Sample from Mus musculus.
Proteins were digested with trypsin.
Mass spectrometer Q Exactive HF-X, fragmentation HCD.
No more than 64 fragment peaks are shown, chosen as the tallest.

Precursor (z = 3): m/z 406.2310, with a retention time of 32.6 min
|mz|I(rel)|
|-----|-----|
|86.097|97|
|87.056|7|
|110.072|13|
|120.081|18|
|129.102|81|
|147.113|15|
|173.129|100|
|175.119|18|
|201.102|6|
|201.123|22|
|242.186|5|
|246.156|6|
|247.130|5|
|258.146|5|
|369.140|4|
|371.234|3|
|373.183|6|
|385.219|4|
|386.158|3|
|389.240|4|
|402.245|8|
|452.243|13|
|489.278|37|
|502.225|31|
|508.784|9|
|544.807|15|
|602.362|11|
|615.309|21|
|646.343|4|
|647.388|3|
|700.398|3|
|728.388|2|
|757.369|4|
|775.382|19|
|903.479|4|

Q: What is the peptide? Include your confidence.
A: {"SLLKEEQLEK": "firm"}

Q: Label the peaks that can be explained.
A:
- L/I immonium, 86.10
- y1-H2O+, 129.10
- y1+, 147.11
- a2+, 173.13
- b2+, 201.12
- internal-LK, 242.19
- y2-H2O+, 258.15
- y3+, 389.24
- y7++, 452.24
- y8++, 508.78
- y5+, 646.34
- y6-H2O+, 757.37
- y6+, 775.38
- y7+, 903.48

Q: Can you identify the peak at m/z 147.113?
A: m/z: 147.113 | Ion: y1+ | Description: the last residue (K), charge 1+